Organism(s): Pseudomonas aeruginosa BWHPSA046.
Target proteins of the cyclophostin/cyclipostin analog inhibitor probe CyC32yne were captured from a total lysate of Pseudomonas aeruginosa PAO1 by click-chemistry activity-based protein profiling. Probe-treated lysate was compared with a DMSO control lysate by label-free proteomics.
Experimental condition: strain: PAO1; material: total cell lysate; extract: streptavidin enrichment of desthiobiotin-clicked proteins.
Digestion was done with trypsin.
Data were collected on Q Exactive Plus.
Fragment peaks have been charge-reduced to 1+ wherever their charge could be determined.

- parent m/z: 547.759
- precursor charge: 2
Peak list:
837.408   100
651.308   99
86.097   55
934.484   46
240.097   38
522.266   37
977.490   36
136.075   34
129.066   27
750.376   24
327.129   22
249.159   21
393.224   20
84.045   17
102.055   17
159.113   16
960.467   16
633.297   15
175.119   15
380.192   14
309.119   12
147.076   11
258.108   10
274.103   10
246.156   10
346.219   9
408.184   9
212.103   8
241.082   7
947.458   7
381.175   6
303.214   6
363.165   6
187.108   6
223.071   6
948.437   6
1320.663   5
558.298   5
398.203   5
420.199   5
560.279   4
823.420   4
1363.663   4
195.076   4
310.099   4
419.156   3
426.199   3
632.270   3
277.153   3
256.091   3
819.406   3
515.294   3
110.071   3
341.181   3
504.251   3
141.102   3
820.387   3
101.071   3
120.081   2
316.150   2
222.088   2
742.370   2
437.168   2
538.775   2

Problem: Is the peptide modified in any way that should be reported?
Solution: No modification to report.

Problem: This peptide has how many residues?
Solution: Peptide length = 9 residues.

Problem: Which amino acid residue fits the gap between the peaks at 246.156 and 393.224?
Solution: Gap: 147.068 | Match: phenylalanine (F) | Residue mass: 147.068

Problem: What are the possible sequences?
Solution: EQSVEEFAR
Estimated probability: 0.99

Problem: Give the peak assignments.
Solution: 837.41: y7, 651.31: y5, 240.10: b2-H2O, 522.27: y4, 750.38: y6, 327.13: b3-H2O, 393.22: y3, 84.05: E-H2O immonium, 102.06: a1, 159.11: internal-SV-CO, 633.30: y5-H2O, 175.12: y1, 258.11: b2, 246.16: y2, 241.08: b2-NH3, 947.46: y8-H2O, 187.11: internal-SV, 948.44: y8-NH3, 426.20: b4-H2O, 819.41: y7-H2O, 504.25: y4-H2O, 820.39: y7-NH3, 101.07: Q immonium, 120.08: F immonium, 316.15: internal-SVE

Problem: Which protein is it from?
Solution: Glutamate--tRNA ligase (gltX, Q9XCL6), residues 328 to 336.

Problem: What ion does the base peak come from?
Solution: The ion at m/z 837.408 is y7, corresponding to the last 7 residues (SVEEFAR), charge 1+.